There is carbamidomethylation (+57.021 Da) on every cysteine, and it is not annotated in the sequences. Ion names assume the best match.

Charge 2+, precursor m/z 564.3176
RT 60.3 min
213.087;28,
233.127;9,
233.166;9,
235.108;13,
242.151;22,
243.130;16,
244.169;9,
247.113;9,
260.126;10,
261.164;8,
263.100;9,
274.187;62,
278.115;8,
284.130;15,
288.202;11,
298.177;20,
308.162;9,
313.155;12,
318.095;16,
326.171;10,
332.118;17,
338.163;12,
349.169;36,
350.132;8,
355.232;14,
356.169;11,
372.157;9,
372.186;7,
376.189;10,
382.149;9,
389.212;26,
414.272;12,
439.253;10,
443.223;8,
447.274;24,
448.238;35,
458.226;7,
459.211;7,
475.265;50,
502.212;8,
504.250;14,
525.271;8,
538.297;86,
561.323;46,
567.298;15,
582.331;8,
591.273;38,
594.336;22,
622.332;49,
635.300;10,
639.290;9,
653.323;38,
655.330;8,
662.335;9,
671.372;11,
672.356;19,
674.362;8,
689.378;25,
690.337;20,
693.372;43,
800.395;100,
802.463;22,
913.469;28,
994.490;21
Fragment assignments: 213.087 b2; 298.177 a3; 308.162 b3-H2O; 326.171 b3; 349.169 y3; 355.232 int(LLQ); 439.253 b4; 448.238 y4; 561.323 y5; 671.372 y6-H2O; 672.356 y6-NH3; 689.378 y6; 802.463 y7
Peptide candidates:
* [+26.0157]-EGLLQLVSDK, high
Modifications: an acetaldehyde adduct on the N-terminus
Mass error: -2.4 ppm
Explained intensity: 22%
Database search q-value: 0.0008
Measured neutral mass: 1126.621 Da
Residues whose order the peaks leave open: E1-G2, S8-K10

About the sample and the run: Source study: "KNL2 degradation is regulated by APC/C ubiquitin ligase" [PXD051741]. Material from Arabidopsis thaliana was analysed. The sample: extract: IgG bead affinity purification, in-gel tryptic digest. enzyme=trypsin. Measurements were performed with maXis as the instrument.